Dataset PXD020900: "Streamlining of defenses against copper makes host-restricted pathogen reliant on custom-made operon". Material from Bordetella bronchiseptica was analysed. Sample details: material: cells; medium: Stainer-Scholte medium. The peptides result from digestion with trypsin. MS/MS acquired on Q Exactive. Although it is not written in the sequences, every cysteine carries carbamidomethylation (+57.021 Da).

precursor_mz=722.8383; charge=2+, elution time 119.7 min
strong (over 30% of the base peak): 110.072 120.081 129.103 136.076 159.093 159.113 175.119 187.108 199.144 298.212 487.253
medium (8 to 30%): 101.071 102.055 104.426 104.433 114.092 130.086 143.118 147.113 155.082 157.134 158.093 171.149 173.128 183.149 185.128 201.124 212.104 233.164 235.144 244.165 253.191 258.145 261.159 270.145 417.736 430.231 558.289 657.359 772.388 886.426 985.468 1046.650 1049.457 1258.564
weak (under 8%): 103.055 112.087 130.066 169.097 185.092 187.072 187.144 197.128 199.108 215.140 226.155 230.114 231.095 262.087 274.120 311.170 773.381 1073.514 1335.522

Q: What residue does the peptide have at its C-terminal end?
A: K, that is, lysine.

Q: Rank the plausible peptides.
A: SVADWNDVAGPGEK
Estimated confidence: almost certain
Other candidates: none

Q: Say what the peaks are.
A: 147.113 is y1, 430.231 is y4, 487.253 is y5, 558.289 is y6, 657.359 is y7, 772.388 is y8, 886.426 is y9, 1258.564 is y12, 187.108 is b2, 258.145 is b3, 129.103 is y1-H2O, 130.086 is y1-NH3, 169.097 is b2-H2O, 159.113 is a2, 212.104 is internal GPG, 102.055 is imm(E), 159.093 is imm(W)

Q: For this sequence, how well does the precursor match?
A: Theory gives m/z 722.8388; the error is then -0.7 ppm.

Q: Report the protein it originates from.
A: biotin--[biotin carboxyl-carrier protein] ligase (L490_5018, A0ABR4REX4), residues 176 to 189.